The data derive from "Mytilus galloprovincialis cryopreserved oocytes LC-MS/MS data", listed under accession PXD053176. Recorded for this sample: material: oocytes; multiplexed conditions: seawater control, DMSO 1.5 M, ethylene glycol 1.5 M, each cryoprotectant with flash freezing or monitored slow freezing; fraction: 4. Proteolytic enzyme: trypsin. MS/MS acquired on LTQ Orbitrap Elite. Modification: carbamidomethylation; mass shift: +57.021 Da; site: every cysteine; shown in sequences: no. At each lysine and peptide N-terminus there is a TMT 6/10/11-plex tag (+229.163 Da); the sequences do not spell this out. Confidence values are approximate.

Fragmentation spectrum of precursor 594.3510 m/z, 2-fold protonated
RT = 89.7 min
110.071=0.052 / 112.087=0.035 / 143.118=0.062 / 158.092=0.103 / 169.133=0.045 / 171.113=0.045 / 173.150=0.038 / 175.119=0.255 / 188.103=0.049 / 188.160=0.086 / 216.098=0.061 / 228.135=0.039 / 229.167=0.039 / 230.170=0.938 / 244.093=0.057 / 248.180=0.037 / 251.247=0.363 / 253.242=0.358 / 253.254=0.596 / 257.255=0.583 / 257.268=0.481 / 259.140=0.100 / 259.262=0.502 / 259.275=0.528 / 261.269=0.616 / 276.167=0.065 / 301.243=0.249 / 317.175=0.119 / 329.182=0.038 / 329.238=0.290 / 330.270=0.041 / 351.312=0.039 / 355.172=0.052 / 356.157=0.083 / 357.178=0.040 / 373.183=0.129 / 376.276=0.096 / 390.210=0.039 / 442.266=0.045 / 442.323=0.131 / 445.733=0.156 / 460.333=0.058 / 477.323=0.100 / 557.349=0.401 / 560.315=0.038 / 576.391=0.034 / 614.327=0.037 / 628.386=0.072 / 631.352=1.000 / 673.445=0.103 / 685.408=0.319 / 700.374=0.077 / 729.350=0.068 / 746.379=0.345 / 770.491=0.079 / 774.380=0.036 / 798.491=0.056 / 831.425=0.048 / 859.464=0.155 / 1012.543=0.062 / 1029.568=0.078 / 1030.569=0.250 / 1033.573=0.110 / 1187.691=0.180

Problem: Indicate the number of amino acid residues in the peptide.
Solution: 9 residues.

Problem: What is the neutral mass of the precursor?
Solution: 1186.687 Da; that is (m/z − 1.00728) times 2.

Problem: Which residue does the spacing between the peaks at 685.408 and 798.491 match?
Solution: With a residue mass of 113.084, leucine or isoleucine (L/I) matches the gap of 113.083.

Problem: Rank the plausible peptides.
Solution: VLN[Deamidated]AGINTR
How sure: firm

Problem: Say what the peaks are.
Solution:
* 112.087 = immonium R-NH3
* 158.092 = y1-NH3
* 175.119 = y1
* 230.170 = whole tag
* 244.093 = int. N[Deamidated]AG
* 259.140 = y2-NH3
* 276.167 = y2
* 301.243 = a1
* 329.182 = int. INT
* 329.238 = b1
* 357.178 = int. LN[Deamidated]AG
* 373.183 = y3-NH3
* 390.210 = y3
* 442.323 = b2
* 557.349 = b3
* 560.315 = y5
* 614.327 = y6-NH3
* 628.386 = b4
* 631.352 = y6
* 685.408 = b5
* 729.350 = y7-NH3
* 746.379 = y7
* 798.491 = b6
* 859.464 = y8
* 1187.691 = precursor

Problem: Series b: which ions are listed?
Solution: b1, b2, b3, b4, b5 and b6.

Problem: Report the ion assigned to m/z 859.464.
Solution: Assignment for m/z 859.464: y8, i.e. the last 8 residues (LNAGINTR), charge 1+.

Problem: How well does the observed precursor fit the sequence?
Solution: +0.1 ppm, based on a calculated m/z of 594.3509.

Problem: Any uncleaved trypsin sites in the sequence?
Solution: Missed cleavages: none.